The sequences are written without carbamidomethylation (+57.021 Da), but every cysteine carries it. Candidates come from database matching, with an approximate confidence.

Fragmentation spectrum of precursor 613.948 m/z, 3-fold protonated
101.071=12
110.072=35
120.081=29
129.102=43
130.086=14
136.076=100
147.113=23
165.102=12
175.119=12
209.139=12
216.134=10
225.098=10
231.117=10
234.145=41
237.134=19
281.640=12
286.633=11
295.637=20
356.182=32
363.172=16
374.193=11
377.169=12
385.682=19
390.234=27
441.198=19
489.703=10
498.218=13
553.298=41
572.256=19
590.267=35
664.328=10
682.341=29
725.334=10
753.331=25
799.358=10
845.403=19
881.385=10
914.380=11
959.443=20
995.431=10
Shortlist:
1. HVHSEYQNYEYGVSK (99%)
Modifications: none
Elemental formula: C82H114N22O27
Calculated mass: 1838.8224 Da
Explained intensity: 85%
Bonds covered: 12 of 14
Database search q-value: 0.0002
Neutral mass: 1838.822 Da
Peaks accounted for: 101.071 = imm. Q, 110.072 = imm. H, 129.102 = y1-H2O, 130.086 = y1-NH3, 136.076 = imm. Y, 147.113 = y1, 209.139 = a2, 216.134 = y2-H2O, 225.098 = int. HS, 231.117 = b4^2+, 234.145 = y2, 237.134 = b2, 286.633 = b5-H2O^2+, 295.637 = b5^2+, 356.182 = b3-H2O, 374.193 = b3, 377.169 = b6^2+, 390.234 = y4, 441.198 = b7^2+, 489.703 = b8-NH3^2+, 498.218 = b8^2+, 553.298 = y5, 572.256 = b5-H2O, 590.267 = b5, 664.328 = y6-H2O, 682.341 = y6, 725.334 = a6, 753.331 = b6, 845.403 = y7, 881.385 = b7, 959.443 = y8, 995.431 = b8

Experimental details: Digestion of the proteins employed trypsin.